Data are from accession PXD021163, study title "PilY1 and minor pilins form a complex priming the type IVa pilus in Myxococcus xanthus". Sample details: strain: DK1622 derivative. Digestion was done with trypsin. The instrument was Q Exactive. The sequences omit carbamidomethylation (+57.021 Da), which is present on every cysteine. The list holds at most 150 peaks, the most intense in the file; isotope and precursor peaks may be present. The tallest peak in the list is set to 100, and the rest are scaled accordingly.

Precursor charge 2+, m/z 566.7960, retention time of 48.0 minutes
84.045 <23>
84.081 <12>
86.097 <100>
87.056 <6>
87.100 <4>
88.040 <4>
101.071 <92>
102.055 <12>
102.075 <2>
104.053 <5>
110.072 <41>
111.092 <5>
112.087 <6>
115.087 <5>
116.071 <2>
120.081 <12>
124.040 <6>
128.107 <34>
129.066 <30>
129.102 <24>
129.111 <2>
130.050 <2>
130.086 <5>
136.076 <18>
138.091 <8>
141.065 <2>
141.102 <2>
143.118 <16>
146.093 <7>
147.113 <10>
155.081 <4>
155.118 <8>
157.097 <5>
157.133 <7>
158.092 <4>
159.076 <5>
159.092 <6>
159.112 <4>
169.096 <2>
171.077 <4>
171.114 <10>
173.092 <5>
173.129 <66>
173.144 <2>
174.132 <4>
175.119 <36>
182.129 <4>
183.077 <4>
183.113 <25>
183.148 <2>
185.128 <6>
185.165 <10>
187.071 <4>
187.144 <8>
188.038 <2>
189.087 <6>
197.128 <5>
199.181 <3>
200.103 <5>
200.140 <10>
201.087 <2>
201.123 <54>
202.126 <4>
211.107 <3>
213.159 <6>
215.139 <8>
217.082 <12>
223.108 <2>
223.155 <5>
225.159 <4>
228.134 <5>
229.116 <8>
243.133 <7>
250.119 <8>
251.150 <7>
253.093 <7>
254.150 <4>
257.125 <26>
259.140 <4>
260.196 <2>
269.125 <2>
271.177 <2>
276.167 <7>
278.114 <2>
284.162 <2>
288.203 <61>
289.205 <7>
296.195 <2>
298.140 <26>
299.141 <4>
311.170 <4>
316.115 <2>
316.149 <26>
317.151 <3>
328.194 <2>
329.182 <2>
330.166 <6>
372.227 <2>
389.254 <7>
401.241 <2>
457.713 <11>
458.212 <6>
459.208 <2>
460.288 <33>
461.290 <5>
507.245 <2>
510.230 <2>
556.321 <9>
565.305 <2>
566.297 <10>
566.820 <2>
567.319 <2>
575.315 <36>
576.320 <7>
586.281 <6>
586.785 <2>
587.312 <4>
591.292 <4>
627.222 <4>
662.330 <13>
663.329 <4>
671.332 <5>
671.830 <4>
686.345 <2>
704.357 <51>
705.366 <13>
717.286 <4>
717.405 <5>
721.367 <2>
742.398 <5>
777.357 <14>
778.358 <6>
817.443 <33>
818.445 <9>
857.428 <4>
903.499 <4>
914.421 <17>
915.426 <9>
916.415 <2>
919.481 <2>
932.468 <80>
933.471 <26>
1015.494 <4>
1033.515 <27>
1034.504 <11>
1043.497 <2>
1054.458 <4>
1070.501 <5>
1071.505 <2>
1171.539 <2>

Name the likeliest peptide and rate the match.
VTDLEDALTR (0.99)

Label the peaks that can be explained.
86.097 (Imm-L/I), 932.468 (y(8)), 173.129 (a(2)), 201.123 (b(2)), 704.357 (y(6)), 175.119 (y(1)), 575.315 (y(5)), 460.288 (y(4)), 817.443 (y(7)), 1033.515 (y(9)), 298.140 (b(3)-H2O), 933.471 (y(8) iso1), 316.149 (b(3)), 183.113 (b(2)-H2O), 84.045 (Imm-E-H2O), 705.366 (y(6) iso1), 217.082 (int. TD), 102.055 (Imm-E), 818.445 (y(7) iso1), 215.139 (int. LT), 187.144 (int. LT-CO), 157.133 (int. AL-CO), 389.254 (y(3)), 276.167 (y(2)), 243.133 (int. LE), 576.320 (y(5) iso1), 189.087 (int. TD-CO), 112.087 (Imm-R-NH3), 330.166 (int. TDL), 185.128 (int. AL), 461.290 (y(4) iso1), 159.076 (int. DA-CO), 197.128 (int. LT-H2O), 857.428 (b(8)), 158.092 (y(1)-NH3), 259.140 (y(2)-NH3), 187.071 (int. DA), 299.141 (b(3)-H2O iso1), 202.126 (b(2) iso1), 88.040 (Imm-D), 87.100 (Imm-L/I iso1), 174.132 (a(2) iso1), 317.151 (b(3) iso1), 316.115 (int. EDA), 459.208 (int. TDLE), 686.345 (y(6)-H2O), 372.227 (y(3)-NH3)
Likely co-fragmented peptide: GAQVGLTGVHDAGMDLR, charge 3, m/z 566.29; its peaks: 129.066 (b(2)), 257.125 (b(3)), 288.203 (y(2)), 591.292 (y(5)), 662.330 (y(6)), 777.357 (y(7)), 914.421 (y(8)), 1070.501 (y(10))